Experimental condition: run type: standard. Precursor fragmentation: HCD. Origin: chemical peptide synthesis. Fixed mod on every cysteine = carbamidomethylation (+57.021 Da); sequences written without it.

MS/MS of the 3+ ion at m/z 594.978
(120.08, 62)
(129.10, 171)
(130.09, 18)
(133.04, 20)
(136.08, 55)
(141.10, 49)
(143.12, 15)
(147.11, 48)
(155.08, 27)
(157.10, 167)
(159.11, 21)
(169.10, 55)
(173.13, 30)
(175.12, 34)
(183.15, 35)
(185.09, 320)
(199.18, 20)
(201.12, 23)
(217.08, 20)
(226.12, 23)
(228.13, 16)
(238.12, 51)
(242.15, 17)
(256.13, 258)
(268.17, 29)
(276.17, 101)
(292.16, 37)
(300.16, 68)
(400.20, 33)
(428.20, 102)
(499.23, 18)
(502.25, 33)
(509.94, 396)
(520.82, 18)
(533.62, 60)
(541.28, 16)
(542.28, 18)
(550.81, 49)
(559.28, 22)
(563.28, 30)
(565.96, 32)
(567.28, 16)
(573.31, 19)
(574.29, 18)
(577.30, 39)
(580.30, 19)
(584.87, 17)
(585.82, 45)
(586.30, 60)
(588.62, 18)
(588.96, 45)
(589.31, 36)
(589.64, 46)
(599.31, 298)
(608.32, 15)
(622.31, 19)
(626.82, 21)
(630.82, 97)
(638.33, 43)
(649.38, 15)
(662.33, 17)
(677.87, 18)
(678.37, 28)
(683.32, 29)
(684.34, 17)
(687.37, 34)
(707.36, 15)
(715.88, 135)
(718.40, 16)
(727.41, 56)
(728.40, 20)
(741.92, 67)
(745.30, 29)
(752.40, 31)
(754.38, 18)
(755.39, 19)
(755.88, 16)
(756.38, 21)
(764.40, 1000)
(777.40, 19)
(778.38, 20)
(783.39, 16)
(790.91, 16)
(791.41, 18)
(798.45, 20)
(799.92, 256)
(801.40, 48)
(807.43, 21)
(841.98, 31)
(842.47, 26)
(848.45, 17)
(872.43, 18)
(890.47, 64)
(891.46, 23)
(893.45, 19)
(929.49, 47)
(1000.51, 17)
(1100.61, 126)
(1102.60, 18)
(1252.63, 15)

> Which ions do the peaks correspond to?
764.40 (y13^2), 509.94 (y13^3), 185.09 (b2), 599.31 (y5), 256.13 (b3), 799.92 (y14^2), 157.10 (a2), 715.88 (y12^2), 1100.61 (y9), 428.20 (PGLC internal), 276.17 (y2), 630.82 (y10^2), 300.16 (y5^2), 890.47 (y7), 533.62 (y14^3), 727.41 (y6), 169.10 (PA internal), 136.08 (imm Y), 238.12 (b3-H2O), 550.81 (y9^2), 141.10 (PA-CO internal), 589.64 (precursor-NH3^3 isotope), 292.16 (YK internal), 589.31 (precursor-NH3^3), 687.37 (y11^2), 175.12 (y1), 565.96 (y15^3), 683.32 (b7), 268.17 (PGL internal), 155.08 (PG internal), 226.12 (APG internal), 756.38 (y13-NH3^2 isotope), 133.04 (imm C(cam)), 893.45 (b9), 622.31 (y10-NH3^2), 755.39 (y13-H2O^2), 791.41 (y14-NH3^2), 754.38 (b14^2), 848.45 (y15^2), 228.13 (a3), 755.88 (y13-NH3^2), 790.91 (y14-H2O^2), 707.36 (y12-NH3^2)

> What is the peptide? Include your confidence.
SPAPGLCPIYKPPETR
Estimated confidence: 99%